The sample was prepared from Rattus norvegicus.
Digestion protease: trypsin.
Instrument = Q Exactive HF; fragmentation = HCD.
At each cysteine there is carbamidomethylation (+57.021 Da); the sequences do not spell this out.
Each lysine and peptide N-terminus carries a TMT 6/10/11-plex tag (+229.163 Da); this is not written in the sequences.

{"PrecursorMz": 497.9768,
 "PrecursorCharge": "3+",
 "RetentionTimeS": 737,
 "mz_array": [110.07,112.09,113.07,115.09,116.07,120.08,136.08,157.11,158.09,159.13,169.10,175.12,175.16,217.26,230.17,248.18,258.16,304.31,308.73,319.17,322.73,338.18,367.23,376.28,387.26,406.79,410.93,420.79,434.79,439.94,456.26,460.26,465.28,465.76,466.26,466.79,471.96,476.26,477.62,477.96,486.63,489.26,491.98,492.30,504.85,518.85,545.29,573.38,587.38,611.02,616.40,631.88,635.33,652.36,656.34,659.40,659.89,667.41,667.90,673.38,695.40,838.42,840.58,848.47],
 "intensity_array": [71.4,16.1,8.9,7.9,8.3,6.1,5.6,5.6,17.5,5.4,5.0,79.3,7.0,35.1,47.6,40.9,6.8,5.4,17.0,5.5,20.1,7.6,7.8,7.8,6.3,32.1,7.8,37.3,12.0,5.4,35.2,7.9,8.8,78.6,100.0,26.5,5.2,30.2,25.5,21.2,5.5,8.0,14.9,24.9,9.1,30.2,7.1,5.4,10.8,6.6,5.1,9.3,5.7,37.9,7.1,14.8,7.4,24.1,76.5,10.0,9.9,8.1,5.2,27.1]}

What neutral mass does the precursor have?
By the relation M = (m/z − 1.00728) × 3, M is 1490.909 Da.

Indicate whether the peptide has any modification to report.
No, none.

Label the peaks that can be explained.
175.12 y1, 319.17 y3, 652.36 y6, 848.47 y8, 322.73 b2(2+), 840.58 b4, 420.79 b4(2+), 518.85 b6(2+), 587.38 b7(2+), 659.40 b9(2+), 157.11 y1-H2O, 158.09 y1-NH3, 635.33 y6-NH3, 491.98 p-H2O(3+), 492.30 p-NH3(3+), 110.07 immonium H, 112.09 immonium R-NH3, 230.17 intact tag

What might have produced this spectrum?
{"GKPVPVHGSR": "98%"}

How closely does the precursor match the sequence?
Against the calculated m/z of 497.9769, the error is -0.1 ppm.

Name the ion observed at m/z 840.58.
m/z: 840.58 | Ion: b4 | Description: the first 4 residues (GKPV), charge 1+